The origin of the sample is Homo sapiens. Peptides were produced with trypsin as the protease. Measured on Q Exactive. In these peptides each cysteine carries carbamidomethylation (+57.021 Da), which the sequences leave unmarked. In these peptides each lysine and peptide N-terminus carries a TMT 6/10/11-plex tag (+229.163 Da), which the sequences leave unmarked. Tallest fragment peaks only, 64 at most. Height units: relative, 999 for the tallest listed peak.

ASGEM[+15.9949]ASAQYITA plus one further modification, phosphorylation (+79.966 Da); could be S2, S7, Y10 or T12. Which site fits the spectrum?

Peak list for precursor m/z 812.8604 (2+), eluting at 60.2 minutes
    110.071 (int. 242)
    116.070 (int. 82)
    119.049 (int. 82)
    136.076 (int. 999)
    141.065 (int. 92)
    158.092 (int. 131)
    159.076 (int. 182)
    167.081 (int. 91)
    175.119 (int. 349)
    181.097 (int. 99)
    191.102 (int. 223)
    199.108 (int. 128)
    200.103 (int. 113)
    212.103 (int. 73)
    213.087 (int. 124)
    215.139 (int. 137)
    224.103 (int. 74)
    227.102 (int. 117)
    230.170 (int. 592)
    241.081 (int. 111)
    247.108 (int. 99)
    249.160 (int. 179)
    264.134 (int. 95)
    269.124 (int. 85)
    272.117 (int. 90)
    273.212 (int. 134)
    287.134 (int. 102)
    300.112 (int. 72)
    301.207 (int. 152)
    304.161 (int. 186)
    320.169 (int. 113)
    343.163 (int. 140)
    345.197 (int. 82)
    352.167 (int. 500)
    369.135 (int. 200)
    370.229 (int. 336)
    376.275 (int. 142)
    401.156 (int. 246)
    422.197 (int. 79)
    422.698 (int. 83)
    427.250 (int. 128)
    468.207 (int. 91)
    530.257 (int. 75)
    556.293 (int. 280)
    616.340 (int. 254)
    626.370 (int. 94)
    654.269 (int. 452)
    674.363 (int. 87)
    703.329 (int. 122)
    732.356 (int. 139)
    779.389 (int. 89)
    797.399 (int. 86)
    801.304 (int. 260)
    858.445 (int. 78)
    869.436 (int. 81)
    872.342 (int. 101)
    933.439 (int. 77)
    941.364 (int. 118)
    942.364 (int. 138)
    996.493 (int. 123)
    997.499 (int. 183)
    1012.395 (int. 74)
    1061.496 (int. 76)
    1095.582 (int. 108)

The position is S2, as in AS[+79.9663]GEM[+15.9949]ASAQYITA. Placement on S2 fits b4 at 654.269, b5 at 801.304 and b6 at 872.342; placement on S7 does not. Ion(s) b4 at 654.269, b5 at 801.304 and b6 at 872.342: match for S2, no match for Y10. The fragment evidence, y2 at 191.102, b4 at 654.269 and b5 at 801.304, agrees with S2 but not with T12.

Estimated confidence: 0.99
Peak annotations: immonium Y 136.08, y2 191.10, intact tag 230.17, internal SAQ-18 269.12, a1 273.21, internal SAQ 287.13, b1 301.21, b2-98 370.23, b3-98 427.25, b2 468.21, b4-98 556.29, b4 654.27, b5-98 703.33, b5 801.30, b6 872.34, b7-18 941.36, b7-18 isotope 942.36, b8-18 1012.40